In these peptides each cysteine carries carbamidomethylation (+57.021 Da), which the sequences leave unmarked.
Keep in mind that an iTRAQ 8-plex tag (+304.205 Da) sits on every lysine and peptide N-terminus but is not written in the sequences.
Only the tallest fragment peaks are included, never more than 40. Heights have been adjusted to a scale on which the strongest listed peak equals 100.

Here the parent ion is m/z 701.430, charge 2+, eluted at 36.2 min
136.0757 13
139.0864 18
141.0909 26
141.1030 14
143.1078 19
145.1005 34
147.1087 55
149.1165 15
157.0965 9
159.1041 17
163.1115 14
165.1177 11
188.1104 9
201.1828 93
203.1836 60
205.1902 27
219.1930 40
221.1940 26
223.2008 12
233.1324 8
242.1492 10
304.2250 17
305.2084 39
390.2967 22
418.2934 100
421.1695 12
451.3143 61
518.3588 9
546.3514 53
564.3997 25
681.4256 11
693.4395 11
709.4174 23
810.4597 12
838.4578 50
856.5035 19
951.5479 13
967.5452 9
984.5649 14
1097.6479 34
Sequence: LAGYLEK
Confidence in the match: 0.40
Runners-up: LAGYELK 0.35
The peaks leave doubt about the order of one residue pair.
Neutral mass: 1400.845 Da
Fragment assignments (first sequence): 136.0757 = Imm-Y, 305.2084 = whole tag, 390.2967 = a1, 418.2934 = b1, 451.3143 = y1, 518.3588 = a3, 546.3514 = b3, 693.4395 = y3, 709.4174 = b4, 856.5035 = y4, 951.5479 = b6, 967.5452 = y6-NH3, 984.5649 = y6

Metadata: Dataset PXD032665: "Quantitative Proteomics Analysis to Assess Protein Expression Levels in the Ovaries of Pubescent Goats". Sample species: Capra hircus. The study compares ovarian protein abundance between prepubertal and pubertal goats of an indigenous breed to find proteins linked to puberty onset. Left ovaries from three prepubertal and three pubertal goats were labelled with iTRAQ, pooled and analysed together by LC-MS/MS. The sample: strain: Anhui white goat; material: ovary; itraq mix: prepubertal and pubertal ovaries. The protease here was trypsin. Recorded on Q Exactive HF.